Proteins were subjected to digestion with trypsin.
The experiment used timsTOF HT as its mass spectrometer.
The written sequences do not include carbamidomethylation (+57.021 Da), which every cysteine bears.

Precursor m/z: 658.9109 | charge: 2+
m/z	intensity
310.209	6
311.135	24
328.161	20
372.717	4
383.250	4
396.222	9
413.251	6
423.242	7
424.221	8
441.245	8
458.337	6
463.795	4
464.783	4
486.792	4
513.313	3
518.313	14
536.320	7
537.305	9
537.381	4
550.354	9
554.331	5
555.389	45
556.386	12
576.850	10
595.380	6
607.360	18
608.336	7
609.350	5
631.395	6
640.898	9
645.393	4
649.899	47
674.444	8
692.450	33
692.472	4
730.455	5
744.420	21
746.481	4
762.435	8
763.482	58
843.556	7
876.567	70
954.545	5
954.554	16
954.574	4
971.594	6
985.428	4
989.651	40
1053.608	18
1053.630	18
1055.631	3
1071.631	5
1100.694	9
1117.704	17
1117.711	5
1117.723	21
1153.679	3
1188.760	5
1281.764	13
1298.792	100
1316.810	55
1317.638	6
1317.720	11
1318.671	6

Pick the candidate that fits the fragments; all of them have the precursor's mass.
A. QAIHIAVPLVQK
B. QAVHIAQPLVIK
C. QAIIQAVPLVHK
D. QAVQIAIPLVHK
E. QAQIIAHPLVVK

Selected: E, QAQIIAHPLVVK. Ion types: b and y; matched: 2 for A, 3 for B, 5 for C, 2 for D and 15 for E.

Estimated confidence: firm
Peak annotations: y(4) at 458.337; y(5) at 555.389; y(6) at 692.450; y(7) at 763.482; y(8) at 876.567; y(9) at 989.651; y(10) at 1117.711; y(11) at 1188.760; b(3) at 328.161; b(4) at 441.245; b(5) at 554.331; b(7) at 762.435; b(9)^2 at 486.792; b(10) at 1071.631; b(10)^2 at 536.320; y(10)-17 at 1100.694; b(3)-17 at 311.135; b(4)-18 at 423.242; b(4)-17 at 424.221; b(5)-17 at 537.305; b(6)-18 at 607.360; b(6)-17 at 608.336; b(7)-18 at 744.420; b(7)-18^2 at 372.717; b(9)-18 at 954.554; b(10)-18 at 1053.630; b(11)-17 at 1153.679; b(11)-18^2 at 576.850; a(4) at 413.251; parent-18^2 at 649.899; parent at 1316.810